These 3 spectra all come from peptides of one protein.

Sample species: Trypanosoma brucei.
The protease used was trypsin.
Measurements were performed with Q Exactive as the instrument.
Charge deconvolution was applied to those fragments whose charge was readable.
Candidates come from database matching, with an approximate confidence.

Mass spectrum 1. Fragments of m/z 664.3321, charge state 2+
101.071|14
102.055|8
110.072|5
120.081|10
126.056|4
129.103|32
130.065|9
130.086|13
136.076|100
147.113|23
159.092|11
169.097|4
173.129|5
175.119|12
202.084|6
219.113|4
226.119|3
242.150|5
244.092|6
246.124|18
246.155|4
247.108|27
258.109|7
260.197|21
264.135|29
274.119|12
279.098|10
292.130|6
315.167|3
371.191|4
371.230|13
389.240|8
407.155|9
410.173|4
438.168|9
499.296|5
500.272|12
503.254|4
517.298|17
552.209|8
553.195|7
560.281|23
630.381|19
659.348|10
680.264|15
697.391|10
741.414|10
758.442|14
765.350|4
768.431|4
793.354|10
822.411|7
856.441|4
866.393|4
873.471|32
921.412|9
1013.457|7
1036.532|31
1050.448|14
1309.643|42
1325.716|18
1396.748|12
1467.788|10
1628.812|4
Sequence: QYYN[Deamidated]QIQELK (prob. 0.99)
Annotation: {"147.113": "y1", "260.197": "y2", "389.240": "y3", "517.298": "y4", "630.381": "y5", "758.442": "y6", "873.471": "y7", "1036.532": "y8", "292.130": "b2", "129.103": "y1-H2O", "130.086": "y1-NH3", "371.230": "y3-H2O", "500.272": "y4-NH3", "741.414": "y6-NH3", "856.441": "y7-NH3", "274.119": "b2-H2O", "438.168": "b3-NH3", "552.209": "b4-H2O", "553.195": "b4-NH3", "680.264": "b5-H2O", "793.354": "b6-H2O", "921.412": "b7-H2O", "1050.448": "b8-H2O", "101.071": "a1", "264.135": "a2", "242.150": "internal QI", "244.092": "internal N[Deamidated]Q", "258.109": "internal QE", "279.098": "internal YN[Deamidated]", "371.191": "internal IQE", "407.155": "internal YN[Deamidated]Q", "102.055": "Imm-E", "136.076": "Imm-Y"}

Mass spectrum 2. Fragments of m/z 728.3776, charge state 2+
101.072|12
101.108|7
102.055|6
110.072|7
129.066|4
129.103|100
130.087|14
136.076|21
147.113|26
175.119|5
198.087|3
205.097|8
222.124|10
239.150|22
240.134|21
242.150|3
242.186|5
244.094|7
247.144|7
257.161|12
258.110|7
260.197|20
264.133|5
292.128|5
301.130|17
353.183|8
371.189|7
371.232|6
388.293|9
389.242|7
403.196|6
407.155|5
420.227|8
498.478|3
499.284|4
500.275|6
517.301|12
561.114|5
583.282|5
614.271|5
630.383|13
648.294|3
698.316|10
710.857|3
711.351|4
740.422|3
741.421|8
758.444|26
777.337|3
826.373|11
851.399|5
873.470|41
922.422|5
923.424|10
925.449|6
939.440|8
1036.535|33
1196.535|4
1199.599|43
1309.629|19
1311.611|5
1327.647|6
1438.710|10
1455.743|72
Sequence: KQYYN[Deamidated]QIQELK (prob. 0.99)
Annotation: {"147.113": "y1", "260.197": "y2", "389.242": "y3", "517.301": "y4", "630.383": "y5", "758.444": "y6", "873.470": "y7", "1036.535": "y8", "1199.599": "y9", "1327.647": "y10", "257.161": "b2", "420.227": "b3", "583.282": "b4", "698.316": "b5", "826.373": "b6", "1309.629": "b10", "129.103": "y1-H2O", "130.087": "y1-NH3", "242.186": "y2-H2O", "371.232": "y3-H2O", "499.284": "y4-H2O", "500.275": "y4-NH3", "740.422": "y6-H2O", "741.421": "y6-NH3", "239.150": "b2-H2O", "240.134": "b2-NH3", "403.196": "b3-NH3", "922.422": "b7-NH3", "101.108": "a1", "1455.743": "parent", "242.150": "internal QI", "244.094": "internal N[Deamidated]Q", "258.110": "internal QE", "264.133": "internal QY-CO", "292.128": "internal QY", "407.155": "internal YN[Deamidated]Q", "101.072": "Imm-Q", "102.055": "Imm-E", "136.076": "Imm-Y"}

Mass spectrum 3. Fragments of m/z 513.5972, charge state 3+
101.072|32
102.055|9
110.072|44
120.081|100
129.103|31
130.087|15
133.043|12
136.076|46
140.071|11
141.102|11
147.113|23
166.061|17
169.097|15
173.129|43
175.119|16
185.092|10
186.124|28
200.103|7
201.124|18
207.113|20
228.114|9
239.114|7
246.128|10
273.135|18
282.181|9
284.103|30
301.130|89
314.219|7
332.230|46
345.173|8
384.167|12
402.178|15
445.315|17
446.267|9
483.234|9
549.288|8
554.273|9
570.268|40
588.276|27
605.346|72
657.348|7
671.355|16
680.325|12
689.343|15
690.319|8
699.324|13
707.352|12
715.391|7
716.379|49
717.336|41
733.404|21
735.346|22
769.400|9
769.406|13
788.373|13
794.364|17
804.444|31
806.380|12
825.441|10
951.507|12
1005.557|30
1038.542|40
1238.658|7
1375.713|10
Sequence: YHTVSFAQC[Carbamidomethyl]IK[Carbamidomethyl]K (prob. 0.90)
Annotation: {"147.113": "y1", "332.230": "y2", "445.315": "y3", "605.346": "y4", "733.404": "y5", "804.444": "y6", "951.507": "y7", "1038.542": "y8", "1238.658": "y10", "1375.713": "y11", "301.130": "b2", "402.178": "b3", "588.276": "b5", "735.346": "b6", "806.380": "b7", "129.103": "y1-H2O", "130.087": "y1-NH3", "314.219": "y2-H2O", "716.379": "y5-NH3", "384.167": "b3-H2O", "483.234": "b4-H2O", "570.268": "b5-H2O", "717.336": "b6-H2O", "788.373": "b7-H2O", "273.135": "a2", "707.352": "a6", "173.129": "internal TV-CO", "200.103": "internal AQ", "201.124": "internal TV", "239.114": "internal HT", "101.072": "Imm-Q", "110.072": "Imm-H", "120.081": "Imm-F", "133.043": "Imm-C(cam)", "136.076": "Imm-Y"}

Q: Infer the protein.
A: Kinesin-like protein (Tb10.61.1750, Q388B7).

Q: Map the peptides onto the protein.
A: YHTVSFAQCIKK (118-129), KQYYNQIQELK (477-487), QYYNQIQELK (478-487).

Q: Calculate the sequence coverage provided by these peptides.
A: 3% of the sequence (23 out of 820 residues).